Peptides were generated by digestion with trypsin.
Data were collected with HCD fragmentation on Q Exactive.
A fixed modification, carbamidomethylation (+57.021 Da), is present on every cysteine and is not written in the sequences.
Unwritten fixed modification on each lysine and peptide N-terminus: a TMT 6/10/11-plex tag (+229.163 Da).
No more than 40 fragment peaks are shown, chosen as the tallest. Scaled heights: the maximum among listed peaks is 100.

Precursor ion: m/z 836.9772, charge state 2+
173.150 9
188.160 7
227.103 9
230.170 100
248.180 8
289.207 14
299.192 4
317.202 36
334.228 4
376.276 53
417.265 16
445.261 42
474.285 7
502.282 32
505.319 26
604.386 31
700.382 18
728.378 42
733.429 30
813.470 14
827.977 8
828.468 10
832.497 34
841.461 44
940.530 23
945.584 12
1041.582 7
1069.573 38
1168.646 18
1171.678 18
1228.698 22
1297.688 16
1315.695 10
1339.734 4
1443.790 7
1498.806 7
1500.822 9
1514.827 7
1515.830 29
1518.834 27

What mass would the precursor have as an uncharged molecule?
The expression (m/z − 1.00728) × 2 evaluates to 1671.940 Da.

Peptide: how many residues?
Number of residues: 11.

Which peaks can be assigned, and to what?
376.276: y_1
505.319: y_2
604.386: y_3
733.429: y_4
832.497: y_5
945.584: y_6
1171.678: y_8
1228.698: y_9
317.202: b_1
445.261: b_2
502.282: b_3
728.378: b_5
841.461: b_6
940.530: b_7
1069.573: b_8
1168.646: b_9
1297.688: b_10
1339.734: y_10-NH3
289.207: a_1
417.265: a_2
474.285: a_3
700.382: a_5
813.470: a_6
1041.582: a_8
827.977: parent-H2O++
828.468: parent-NH3++
227.103: internal-PE
230.170: intact tag

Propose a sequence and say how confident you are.
1. SQGPEIVEVEK	99%

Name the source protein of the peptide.
Macrophage mannose receptor 1 (MRC1, P22897), residues 492 to 502.

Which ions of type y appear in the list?
y1, y2, y3, y4, y5, y6, y8 and y9.